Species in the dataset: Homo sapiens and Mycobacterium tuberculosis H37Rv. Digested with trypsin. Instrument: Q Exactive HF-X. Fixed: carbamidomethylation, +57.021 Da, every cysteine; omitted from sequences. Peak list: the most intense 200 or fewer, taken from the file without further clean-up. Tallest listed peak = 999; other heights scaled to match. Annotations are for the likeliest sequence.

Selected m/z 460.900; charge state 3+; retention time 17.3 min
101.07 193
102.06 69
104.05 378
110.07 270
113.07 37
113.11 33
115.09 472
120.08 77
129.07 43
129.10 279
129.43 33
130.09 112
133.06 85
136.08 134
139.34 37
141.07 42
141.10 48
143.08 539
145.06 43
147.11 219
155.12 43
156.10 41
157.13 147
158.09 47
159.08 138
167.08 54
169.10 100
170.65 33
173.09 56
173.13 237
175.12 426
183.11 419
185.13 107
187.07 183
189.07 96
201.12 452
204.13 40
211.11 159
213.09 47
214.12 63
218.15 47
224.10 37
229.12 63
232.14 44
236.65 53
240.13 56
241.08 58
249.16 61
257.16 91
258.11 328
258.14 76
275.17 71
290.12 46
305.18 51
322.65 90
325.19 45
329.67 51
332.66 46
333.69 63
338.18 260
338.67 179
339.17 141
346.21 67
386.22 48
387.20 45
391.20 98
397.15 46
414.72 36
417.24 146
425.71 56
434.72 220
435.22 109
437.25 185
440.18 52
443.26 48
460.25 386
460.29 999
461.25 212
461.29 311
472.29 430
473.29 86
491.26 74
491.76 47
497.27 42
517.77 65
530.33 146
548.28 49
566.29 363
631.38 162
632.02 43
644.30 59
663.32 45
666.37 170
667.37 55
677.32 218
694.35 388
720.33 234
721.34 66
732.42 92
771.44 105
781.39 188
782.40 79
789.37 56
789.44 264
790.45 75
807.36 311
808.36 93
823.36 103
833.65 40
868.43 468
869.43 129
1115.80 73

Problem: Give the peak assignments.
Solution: 143.08: b2, 115.09: a2, 868.43: y8, 472.29: y4, 175.12: y1, 258.11: int AAD, 110.07: imm(H), 434.72: y8^2, 781.39: y7, 666.37: y6, 869.43: y8+i, 435.22: y8^2+i, 391.20: y7^2, 473.29: y4+i, 782.40: y7+i, 491.26: y9^2, 517.77: y10-18^2, 214.12: b3, 333.69: y6^2, 425.71: y8-18^2, 667.37: y6+i, 236.65: y4^2, 305.18: y5^2, 158.09: y1-17, 491.76: y9^2+i, 397.15: int SN(deam)GH

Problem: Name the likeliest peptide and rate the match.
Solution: AAADALSN(deam)GHPVTR
Assignment confidence: secure

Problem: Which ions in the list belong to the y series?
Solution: y1, y4, y5, y6, y7, y8 and y9.

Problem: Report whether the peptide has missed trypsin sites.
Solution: Missed cleavages: none.

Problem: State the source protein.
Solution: Glycerol-3-phosphate acyltransferase (plsB, P9WI61, Mycobacterium tuberculosis), residues 542 to 555.

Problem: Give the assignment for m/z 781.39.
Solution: The peak at m/z 781.39 is the ion y7, which here means the last 7 residues (NGHPVTR), charge 1+.